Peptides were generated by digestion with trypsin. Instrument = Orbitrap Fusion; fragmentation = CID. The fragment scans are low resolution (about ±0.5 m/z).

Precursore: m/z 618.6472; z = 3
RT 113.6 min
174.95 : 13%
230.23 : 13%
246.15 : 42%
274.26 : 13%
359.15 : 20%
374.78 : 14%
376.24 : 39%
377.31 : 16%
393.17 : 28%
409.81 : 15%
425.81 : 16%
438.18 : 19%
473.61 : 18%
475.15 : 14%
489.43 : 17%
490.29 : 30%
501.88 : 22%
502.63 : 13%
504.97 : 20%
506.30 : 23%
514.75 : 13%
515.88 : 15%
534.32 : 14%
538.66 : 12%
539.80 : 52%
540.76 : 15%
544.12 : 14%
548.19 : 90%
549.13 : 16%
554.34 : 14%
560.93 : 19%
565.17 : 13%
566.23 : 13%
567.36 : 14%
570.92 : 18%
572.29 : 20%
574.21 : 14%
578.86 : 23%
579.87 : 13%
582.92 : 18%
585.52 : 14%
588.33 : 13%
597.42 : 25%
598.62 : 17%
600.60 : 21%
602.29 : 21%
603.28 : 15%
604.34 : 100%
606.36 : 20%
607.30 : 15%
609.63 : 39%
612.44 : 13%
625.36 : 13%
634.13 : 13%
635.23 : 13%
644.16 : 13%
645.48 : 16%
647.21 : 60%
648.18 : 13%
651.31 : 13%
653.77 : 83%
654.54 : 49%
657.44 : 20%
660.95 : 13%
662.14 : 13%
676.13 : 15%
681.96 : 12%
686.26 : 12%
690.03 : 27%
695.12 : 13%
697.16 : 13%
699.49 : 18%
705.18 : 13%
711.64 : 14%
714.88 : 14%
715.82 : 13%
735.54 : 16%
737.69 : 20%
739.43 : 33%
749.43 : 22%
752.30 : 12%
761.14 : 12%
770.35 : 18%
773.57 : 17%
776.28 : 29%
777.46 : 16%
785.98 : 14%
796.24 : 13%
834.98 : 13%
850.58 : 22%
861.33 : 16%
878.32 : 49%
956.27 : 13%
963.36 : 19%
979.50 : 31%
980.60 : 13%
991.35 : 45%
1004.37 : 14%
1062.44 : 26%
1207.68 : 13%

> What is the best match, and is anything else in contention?
[+229.1629]-YNFPVEVEVPM[+15.9949]ER - secure, 99%

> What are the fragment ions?
ion	m/z
y(4)	548.19
y(5)	647.21
y(6)	776.28
y(7)++	438.18
y(8)	1004.37
b(1)	393.17
b(4)++	376.24
b(6)	979.50
b(6)++	490.29
b(7)++	539.80
b(8)++	604.34
b(9)++	653.77
y(4) isotope	549.13
y(5) isotope	648.18
y(6) isotope	777.46
b(6) isotope	980.60

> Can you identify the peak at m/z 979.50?
Ion: b(6). m/z: 979.50. Corresponds to the first 6 residues (YNFPVE), charge 1+.